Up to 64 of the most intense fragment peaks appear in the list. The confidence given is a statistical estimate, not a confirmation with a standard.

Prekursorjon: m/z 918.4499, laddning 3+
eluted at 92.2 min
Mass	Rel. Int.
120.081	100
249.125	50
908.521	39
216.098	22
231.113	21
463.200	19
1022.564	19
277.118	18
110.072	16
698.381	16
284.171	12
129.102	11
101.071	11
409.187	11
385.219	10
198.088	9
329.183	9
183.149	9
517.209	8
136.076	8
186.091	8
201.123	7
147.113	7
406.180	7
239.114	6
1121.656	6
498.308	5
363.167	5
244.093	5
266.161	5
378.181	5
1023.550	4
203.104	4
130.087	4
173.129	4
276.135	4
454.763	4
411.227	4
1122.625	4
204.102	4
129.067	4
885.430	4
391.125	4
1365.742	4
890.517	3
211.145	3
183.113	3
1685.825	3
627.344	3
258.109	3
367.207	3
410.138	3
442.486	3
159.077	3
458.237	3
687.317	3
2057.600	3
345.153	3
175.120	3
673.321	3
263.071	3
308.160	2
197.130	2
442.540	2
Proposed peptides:
1) EFFGSSQLSQFMDQVNPLAELTHK, probability 80%
2) EFFGASQLSQFM[+15.9949]DQVNPLAELTHK, probability 10%
The fragments do not clearly separate these candidates.
Observed mass: 2752.328 Da
Peak assignments for the leading candidate: 147.113 y1; 284.171 y2; 385.219 y3; 498.308 y4; 627.344 y5; 698.381 y6; 908.521 y8; 454.763 y8++; 1022.564 y9; 277.118 b2; 129.102 y1-H2O; 130.087 y1-NH3; 266.161 y2-H2O; 367.207 y3-H2O; 890.517 y8-H2O; 406.180 b3-H2O; 463.200 b4-H2O; 249.125 a2; 173.129 int. LS-CO; 183.113 int. LS-H2O; 183.149 int. PL-CO; 198.088 int. SQ-H2O; 201.123 int. LS; 211.145 int. PL; 216.098 int. SQ; 239.114 int. TH; 244.093 int. DQ; 276.135 int. QF; 329.183 int. SQL; 345.153 int. SQF-H2O; 363.167 int. SQF; 101.071 Imm-Q; 110.072 Imm-H; 120.081 Imm-F

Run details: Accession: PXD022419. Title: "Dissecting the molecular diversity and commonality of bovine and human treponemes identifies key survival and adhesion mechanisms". Cell pellets lysed in SDS/DTT with heating and sonication, FASP digestion with trypsin, desalted; nanoLC on a 50 cm C18 column with a 90 min gradient; Q Exactive data-dependent top-10 HCD. Experimental condition: organism: Treponema sp. T19; material: cell pellet. Proteins were subjected to digestion with trypsin. Mass spectrometer: Q Exactive.